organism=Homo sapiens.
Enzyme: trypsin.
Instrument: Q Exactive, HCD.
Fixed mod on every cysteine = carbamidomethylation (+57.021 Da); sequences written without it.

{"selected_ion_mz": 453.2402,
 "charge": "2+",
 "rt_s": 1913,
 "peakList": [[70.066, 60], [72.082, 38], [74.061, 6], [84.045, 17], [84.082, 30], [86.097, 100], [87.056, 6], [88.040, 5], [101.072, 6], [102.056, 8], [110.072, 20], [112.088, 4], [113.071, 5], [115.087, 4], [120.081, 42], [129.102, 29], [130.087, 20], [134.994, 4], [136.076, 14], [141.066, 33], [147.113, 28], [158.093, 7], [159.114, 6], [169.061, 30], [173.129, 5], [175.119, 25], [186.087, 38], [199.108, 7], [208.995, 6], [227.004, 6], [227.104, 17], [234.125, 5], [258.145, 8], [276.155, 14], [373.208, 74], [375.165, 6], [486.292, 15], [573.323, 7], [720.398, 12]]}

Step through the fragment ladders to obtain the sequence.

The neutral mass of the precursor (m/z 453.2402, 2+) is 904.466 Da.

Start at 19.018 (water plus a proton) and follow the y series from the C-terminus:
y1 147.113: +128.095 = K
y2 276.155: +129.042 = E
y3 373.208: +97.053 = P
y4 486.292: +113.084 = L/I
y5 573.323: +87.031 = S
y6 720.398: +147.075 = F
Taking the last y ion from MH+ leaves 185.08 = a gap consistent with A + N, or G + Q

From these steps alone: {185.08}FSLPEK. Read L as L or I.

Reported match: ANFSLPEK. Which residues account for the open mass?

185.08: AN, 185.080 by calculation
Peptide mass: 904.465 Da (calculated).

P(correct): 0.99
What each peak is: 70.066: imm(P), 84.045: imm(E-H2O), 84.082: imm(K-NH3), 86.097: imm(L/I), 87.056: imm(N), 102.056: imm(E), 120.081: imm(F), 129.102: y1-H2O+, 130.087: y1-NH3+, 147.113: y1+, 158.093: a2+, 169.061: b2-NH3+, 186.087: b2+, 199.108: int. PE-CO, 227.104: int. PE, 258.145: y2-H2O+, 276.155: y2+, 373.208: y3+, 486.292: y4+, 573.323: y5+, 720.398: y6+